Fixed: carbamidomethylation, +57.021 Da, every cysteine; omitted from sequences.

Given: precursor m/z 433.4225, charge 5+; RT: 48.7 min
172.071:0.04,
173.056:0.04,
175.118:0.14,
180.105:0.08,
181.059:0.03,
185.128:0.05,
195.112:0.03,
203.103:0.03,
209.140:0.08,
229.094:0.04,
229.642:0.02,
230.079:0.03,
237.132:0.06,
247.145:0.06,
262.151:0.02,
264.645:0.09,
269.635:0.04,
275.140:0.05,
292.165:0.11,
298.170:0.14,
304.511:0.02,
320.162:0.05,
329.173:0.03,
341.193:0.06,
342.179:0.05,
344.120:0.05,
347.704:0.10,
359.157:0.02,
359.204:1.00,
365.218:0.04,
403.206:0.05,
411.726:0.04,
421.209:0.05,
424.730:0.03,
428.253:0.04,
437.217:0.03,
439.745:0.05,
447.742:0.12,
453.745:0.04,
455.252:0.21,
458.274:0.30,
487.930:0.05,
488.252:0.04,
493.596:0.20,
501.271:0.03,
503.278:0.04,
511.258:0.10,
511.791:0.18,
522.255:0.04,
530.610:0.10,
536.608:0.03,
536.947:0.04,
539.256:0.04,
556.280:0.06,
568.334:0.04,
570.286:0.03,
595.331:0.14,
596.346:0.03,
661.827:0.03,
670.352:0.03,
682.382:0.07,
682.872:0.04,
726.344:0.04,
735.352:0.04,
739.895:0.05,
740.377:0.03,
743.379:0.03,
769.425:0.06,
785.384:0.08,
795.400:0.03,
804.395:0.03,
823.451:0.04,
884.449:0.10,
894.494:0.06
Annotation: 175.118 = y1+, 262.151 = y2+, 359.204 = y3+, 180.105 = y3++, 458.274 = y4+, 229.642 = y4++, 595.331 = y5+, 298.170 = y5++, 347.704 = y6++, 823.451 = y7+, 894.494 = y8+, 447.742 = y8++, 511.791 = y9++, 568.334 = y10++, 682.382 = y13++, 455.252 = y13+++, 739.895 = y14++, 493.596 = y14+++, 804.395 = y15++, 536.608 = y15+++, 570.286 = y16+++, 292.165 = b2+, 556.280 = b4+, 735.352 = b13++, 341.193 = y3-H2O+, 342.179 = y3-NH3+, 503.278 = y9-NH3++, 795.400 = y15-H2O++, 275.140 = b2-NH3+, 437.217 = b3-H2O+, 539.256 = b4-NH3+, 269.635 = b4-H2O++, 661.827 = b12-H2O++, 726.344 = b13-H2O++, 172.071 = int(GN), 173.056 = int(DG), 229.094 = int(GGN), 230.079 = int(DGG), 344.120 = int(DGGN), 428.253 = int(KAEV), 522.255 = int(KYTE), 536.947 = y15+++ 13C
Possible peptides:
- YKYTEDGGNLKAEVHVPSR, probability 0.99
Mods: none
Formula: C95H147N27O31
Monoisotopic mass: 2162.0756 Da
Error: +0.2 ppm
Backbone bonds with an ion: 15 of 18
Observed mass: 2162.076 Da

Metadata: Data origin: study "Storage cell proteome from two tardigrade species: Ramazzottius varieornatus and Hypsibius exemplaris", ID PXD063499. Species listed for the study: Ramazzottius varieornatus and Hypsibius exemplaris. Sample conditions: material: storage cells; treatment: starved 48 h. The digesting enzyme was trypsin. MS instrument: Orbitrap Exploris 480 | fragmentation: HCD.